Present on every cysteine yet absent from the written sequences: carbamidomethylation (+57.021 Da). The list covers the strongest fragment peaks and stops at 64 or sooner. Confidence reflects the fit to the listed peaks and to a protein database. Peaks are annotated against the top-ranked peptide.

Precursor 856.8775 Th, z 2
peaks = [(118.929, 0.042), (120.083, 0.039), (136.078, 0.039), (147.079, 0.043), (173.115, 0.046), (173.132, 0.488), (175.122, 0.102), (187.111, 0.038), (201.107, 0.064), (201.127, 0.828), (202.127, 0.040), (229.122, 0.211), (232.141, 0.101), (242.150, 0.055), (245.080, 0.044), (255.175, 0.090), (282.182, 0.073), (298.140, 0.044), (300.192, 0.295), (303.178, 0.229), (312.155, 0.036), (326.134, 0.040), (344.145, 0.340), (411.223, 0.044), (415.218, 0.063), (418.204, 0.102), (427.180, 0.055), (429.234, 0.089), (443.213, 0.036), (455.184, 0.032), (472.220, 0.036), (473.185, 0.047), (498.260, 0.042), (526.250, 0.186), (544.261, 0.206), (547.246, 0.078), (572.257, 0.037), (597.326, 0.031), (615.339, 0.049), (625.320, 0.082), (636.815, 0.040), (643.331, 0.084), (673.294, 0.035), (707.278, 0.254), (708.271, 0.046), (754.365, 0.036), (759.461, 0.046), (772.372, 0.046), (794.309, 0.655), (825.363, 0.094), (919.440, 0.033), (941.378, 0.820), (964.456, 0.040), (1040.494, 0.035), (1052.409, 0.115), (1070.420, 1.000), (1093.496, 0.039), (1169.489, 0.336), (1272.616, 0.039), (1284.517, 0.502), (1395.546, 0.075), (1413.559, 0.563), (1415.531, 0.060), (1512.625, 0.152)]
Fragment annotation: -
Candidates: no reliable match

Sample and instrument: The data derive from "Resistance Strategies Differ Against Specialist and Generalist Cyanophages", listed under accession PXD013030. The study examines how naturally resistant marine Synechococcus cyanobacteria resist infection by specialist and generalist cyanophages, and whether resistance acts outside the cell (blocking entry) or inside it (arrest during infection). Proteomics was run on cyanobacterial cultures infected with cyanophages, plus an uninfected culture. Sample details: organism: Synechococcus; treatment: cyanophage infection. Proteolysis: trypsin. Spectra from Q Exactive, fragmentation method HCD.